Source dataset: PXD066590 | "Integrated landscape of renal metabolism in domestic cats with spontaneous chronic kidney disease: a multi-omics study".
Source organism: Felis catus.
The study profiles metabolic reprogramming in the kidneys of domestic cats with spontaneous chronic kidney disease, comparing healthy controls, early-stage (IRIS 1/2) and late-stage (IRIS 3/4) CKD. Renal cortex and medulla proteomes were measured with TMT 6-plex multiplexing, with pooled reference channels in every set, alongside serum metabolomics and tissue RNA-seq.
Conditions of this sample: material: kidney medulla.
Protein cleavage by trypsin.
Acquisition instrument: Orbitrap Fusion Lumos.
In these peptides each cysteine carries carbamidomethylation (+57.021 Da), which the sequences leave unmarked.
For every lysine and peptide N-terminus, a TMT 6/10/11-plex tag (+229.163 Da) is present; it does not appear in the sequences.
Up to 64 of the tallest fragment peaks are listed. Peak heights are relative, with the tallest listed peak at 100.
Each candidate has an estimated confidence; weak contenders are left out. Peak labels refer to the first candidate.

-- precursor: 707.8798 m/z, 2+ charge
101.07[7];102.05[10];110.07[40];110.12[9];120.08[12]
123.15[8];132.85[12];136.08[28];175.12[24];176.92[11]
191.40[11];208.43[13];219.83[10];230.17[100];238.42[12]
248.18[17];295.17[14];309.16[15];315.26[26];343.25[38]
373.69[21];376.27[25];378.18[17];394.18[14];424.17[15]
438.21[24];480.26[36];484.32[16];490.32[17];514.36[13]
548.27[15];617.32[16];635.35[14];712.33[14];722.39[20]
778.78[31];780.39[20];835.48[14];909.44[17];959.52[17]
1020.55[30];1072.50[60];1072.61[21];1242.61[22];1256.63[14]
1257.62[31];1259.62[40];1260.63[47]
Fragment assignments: 175.12 [y1], 780.39 [y7], 909.44 [y8], 1072.50 [y9], 343.25 [b1], 635.35 [b3], 722.39 [b4], 835.48 [b5], 1020.55 [b7], 378.18 [y3-NH3], 315.26 [a1], 101.07 [Q immonium], 102.05 [E immonium], 136.08 [Y immonium], 230.17 [tag ion]
Top hit: IYESIGQYGR, probability 0.99
Theoretical neutral mass: 1413.7455 Da | Explained intensity: 40% | Cleavages seen: 7 of 9 | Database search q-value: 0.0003 | Organism: Felis catus | Observed mass: 1413.745 Da